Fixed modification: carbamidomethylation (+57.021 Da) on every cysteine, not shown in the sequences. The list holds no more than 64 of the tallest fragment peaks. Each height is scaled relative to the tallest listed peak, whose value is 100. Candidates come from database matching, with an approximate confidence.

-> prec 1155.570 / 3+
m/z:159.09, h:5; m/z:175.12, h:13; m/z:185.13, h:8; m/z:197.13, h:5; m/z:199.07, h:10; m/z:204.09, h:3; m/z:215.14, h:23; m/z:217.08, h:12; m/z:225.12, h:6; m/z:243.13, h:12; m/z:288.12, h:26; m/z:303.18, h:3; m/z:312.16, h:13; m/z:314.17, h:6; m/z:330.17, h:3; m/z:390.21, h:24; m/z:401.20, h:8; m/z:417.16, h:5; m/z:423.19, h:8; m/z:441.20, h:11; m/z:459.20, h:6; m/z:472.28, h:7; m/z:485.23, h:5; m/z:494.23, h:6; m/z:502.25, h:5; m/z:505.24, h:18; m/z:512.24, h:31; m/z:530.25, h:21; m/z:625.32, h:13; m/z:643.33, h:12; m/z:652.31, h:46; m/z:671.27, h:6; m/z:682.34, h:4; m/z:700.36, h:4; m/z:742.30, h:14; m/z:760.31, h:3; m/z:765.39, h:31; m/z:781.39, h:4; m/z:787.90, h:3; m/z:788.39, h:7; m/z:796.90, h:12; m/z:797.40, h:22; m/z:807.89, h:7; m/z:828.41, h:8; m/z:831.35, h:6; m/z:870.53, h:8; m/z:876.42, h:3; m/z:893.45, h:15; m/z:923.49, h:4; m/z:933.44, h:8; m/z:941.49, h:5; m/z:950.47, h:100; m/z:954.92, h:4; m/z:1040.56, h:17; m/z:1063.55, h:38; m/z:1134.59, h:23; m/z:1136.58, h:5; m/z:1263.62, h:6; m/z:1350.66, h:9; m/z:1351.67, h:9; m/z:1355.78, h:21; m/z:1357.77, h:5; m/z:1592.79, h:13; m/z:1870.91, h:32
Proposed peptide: VCTNETRSTHTLDLSRELSEALGQIFDSQR selected as M+1 (confidence 90%)
Modifications: only the fixed ones
Theoretical neutral mass: 3462.6798 Da
Share of listed intensity explained: 65%
Bonds covered: 13 of 29
Protein's organism: Homo sapiens
Neutral mass: 3463.688 Da (M+1 peak)
Fragment ions:
175.12 y1
185.13 AL internal
197.13 TL-H2O internal
199.07 SE-H2O internal
215.14 TL internal
217.08 SE internal
225.12 EL-H2O internal
243.13 EL internal
288.12 SEA internal
303.18 y2
312.16 TLD-H2O internal
314.17 EAL internal
330.17 TLD internal
390.21 y3
401.20 LSEA internal
505.24 y4
652.31 y5
765.39 y6
787.90 y14-H2O++
788.39 y14-NH3++
796.90 y14++
797.40 y14++ iso1
876.42 y7-NH3
893.45 y7
933.44 y8-NH3
950.47 y8
1063.55 y9
1134.59 y10
1263.62 y11
1350.66 y12
1351.67 y12 iso1
1592.79 y14

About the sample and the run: The sample was obtained from Homo sapiens. Fragmentation type: HCD.